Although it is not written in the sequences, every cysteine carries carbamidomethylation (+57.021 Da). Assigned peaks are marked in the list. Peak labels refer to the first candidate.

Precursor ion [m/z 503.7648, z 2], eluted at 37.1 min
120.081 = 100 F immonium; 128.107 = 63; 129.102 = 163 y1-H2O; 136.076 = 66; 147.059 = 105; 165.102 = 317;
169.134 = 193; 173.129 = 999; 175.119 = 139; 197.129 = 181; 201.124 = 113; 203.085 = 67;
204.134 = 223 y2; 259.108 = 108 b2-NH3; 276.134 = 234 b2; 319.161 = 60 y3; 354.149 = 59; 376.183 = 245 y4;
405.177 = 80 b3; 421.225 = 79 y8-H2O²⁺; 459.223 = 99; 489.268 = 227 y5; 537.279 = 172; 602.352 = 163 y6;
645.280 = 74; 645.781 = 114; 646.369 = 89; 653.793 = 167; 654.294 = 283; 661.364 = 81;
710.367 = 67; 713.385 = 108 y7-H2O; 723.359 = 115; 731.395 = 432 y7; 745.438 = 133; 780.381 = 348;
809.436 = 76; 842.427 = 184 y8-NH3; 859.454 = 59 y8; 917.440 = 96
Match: FQELLGDGK, 0.99
Chemical formula: C45H71N11O15
Calculated monoisotopic mass: 1005.5131 Da
Error: +1.9 ppm
Intensity explained: 37%
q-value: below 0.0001
Source protein: Glucose-1-phosphate thymidylyltransferase (rfbA2, A0AA86AQ93)
Observed mass: 1005.515 Da

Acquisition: The study's record names Sulfurospirillum multivorans and Sulfurospirillum cavolei NBRC 109482. Experimental condition: material: cells; extract: crude extract, short SDS gel cleanup. Cleavage enzyme: trypsin. MS instrument: Orbitrap Fusion | fragmentation: HCD.